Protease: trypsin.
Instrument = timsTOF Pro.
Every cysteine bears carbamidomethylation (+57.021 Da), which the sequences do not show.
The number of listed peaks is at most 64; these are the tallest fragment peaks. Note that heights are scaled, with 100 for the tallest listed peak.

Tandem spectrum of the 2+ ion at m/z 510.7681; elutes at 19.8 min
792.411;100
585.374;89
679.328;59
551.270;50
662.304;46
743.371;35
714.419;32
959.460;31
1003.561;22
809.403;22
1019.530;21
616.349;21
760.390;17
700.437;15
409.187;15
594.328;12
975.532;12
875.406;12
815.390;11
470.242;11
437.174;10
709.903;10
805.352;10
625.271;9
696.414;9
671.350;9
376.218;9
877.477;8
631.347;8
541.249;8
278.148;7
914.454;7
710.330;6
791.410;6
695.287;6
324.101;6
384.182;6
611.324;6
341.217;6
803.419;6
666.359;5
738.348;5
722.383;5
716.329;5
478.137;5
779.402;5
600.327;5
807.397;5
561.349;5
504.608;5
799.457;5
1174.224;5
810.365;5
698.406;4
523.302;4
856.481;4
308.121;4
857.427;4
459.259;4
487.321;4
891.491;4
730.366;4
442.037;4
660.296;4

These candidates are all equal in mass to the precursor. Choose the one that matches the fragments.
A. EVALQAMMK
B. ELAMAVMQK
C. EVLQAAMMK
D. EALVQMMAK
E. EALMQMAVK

C, sequence EVLQAAMMK.

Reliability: confident
Peak labels: 278.148 y2, 341.217 internal VLQ, 409.187 y3, 551.270 y5, 594.328 b6-H2O, 662.304 y6-NH3, 679.328 y6, 743.371 b7, 792.411 y7, 891.491 y8